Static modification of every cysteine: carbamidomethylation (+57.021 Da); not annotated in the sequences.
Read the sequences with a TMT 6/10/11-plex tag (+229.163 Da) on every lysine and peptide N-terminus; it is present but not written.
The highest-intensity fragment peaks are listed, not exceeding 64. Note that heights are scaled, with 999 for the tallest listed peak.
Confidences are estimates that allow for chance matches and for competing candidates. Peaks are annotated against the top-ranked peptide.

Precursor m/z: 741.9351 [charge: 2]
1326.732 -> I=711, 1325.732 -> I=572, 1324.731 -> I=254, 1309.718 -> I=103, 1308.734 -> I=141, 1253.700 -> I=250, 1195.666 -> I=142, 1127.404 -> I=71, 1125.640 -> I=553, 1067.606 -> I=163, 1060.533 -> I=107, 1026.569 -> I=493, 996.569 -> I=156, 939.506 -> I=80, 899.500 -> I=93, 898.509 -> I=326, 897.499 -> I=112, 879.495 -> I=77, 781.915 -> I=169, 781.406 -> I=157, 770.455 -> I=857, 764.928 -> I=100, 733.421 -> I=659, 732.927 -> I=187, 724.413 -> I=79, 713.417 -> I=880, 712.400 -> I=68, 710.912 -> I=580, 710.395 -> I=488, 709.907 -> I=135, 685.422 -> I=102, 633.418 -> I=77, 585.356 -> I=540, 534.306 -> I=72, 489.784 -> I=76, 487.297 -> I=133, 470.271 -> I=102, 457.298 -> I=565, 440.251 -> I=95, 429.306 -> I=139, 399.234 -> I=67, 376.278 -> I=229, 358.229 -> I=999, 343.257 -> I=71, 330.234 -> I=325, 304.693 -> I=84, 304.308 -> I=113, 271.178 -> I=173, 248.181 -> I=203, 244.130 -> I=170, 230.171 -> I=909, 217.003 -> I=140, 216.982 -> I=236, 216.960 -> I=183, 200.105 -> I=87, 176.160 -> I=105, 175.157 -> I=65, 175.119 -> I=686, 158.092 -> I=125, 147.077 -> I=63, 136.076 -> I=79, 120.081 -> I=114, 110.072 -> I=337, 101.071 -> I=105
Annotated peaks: 101.071 (imm(Q)), 158.092 (y(1)-NH3), 175.119 (y(1)), 200.105 (internal AQ), 230.171 (intact tag), 271.178 (y(2)-NH3), 330.234 (a(1)), 358.229 (b(1)), 399.234 (y(3)-NH3), 429.306 (a(2)), 457.298 (b(2)), 470.271 (y(4)-NH3), 487.297 (y(4)), 585.356 (b(3)), 685.422 (a(4)), 713.417 (b(4)), 732.927 (p-H2O^2+), 733.421 (p-NH3^2+), 770.455 (y(7)), 879.495 (b(6)-H2O), 897.499 (b(6)), 898.509 (y(8)), 996.569 (b(7)), 1026.569 (y(9)), 1067.606 (b(8)), 1125.640 (y(10)), 1195.666 (b(9))
What it could be:
1. QVQQPSVAQLR (confident)
Chemical formula: C61[13C]4H112N19[15N]O19
Calculated mass: 1481.8517 Da
Mass error: +2.6 ppm
Explained intensity: 59%
Backbone bonds with an ion: 9 of 10
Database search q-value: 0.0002
Organism: Rattus norvegicus

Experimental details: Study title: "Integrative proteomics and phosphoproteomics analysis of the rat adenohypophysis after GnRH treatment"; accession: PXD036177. The sample material stems from Rattus norvegicus. Recorded for this sample: material: adenohypophysis; multiplexed conditions: negative control and GnRH (gonadorelin) treated. Proteins were subjected to digestion with trypsin. Instrument: Q Exactive HF; fragmentation: HCD.